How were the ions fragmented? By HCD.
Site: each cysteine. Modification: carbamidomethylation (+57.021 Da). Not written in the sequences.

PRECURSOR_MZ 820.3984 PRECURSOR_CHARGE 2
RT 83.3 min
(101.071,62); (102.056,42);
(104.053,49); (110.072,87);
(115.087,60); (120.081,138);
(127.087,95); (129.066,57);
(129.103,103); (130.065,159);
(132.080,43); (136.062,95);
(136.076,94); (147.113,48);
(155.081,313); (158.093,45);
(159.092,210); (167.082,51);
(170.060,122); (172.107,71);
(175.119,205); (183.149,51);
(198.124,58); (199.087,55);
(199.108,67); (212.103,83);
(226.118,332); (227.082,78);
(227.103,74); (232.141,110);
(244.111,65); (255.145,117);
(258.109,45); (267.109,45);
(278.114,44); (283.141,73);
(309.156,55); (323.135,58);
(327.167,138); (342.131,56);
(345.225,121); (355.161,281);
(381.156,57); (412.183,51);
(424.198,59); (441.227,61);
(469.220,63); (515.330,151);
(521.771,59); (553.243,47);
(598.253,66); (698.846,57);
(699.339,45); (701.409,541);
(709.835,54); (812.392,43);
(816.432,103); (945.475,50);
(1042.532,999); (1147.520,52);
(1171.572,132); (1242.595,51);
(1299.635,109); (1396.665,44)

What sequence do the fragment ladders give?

The precursor appears at m/z 820.3984 with charge 2+; its neutral mass is 1638.782 Da.

The y series is read from the C-terminus and starts from water plus a proton (19.018):
y1 175.119: +156.101 = R
y2 232.141: +57.022 = G
y3 345.225: +113.084 = L/I
y5 515.330: +170.105 = a gap that could be A + V, or G + L/I
y6 701.409: +186.079 = W
y7 816.432: +115.023 = D
y8 945.475: +129.043 = E
y9 1042.532: +97.057 = P
y10 1171.572: +129.040 = E
y11 1242.595: +71.023 = A
y12 1299.635: +57.040 = G
Interval from the last y ion to the full peptide (MH+): 340.15 = a gap, not read here

With a proton (1.007) as the starting point, the b ladder from the N-terminus reads:
b2 244.111: +243.104 = a gap that could be D + K, or D + Q, or E + N, or G + W
b(n) 469.220: +225.109 = a gap that could be P + Q
b(n) 598.253: +129.033 = E

b 244.111 plus y 1299.635 differs from the neutral mass plus two protons by 97.05 = P

That gives [243.104]PGAEPEDW[170.105]LGR; these steps do not settle the rest. L is written for L/I.

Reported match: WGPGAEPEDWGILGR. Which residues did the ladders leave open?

The gap of 243.104 is WG, calculated 243.101.
The gap of 170.105 is GI, calculated 170.106.
The whole peptide comes to 1638.779 Da, against 1638.782 measured.

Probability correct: 0.99
Peak labels: int. GA-CO 101.071, imm. E 102.056, int. GP-CO 127.087, int. GA 129.066, int. GP 155.081, y1-NH3 158.093, imm. W 159.092, y1 175.119, int. EP-CO 199.108, int. GPG 212.103, int. PGA 226.118, int. EP 227.103, y2 232.141, b2 244.111, int. GAE 258.109, int. GPGA 283.141, int. PED 342.131, y3 345.225, int. PGAE 355.161, a5 441.227, b5 469.220, y5 515.330, y9++ 521.771, b6 598.253, y13++ 698.846, y6 701.409, y7 816.432, y8 945.475, y9 1042.532, y10 1171.572, y11 1242.595, y12 1299.635, y13 1396.665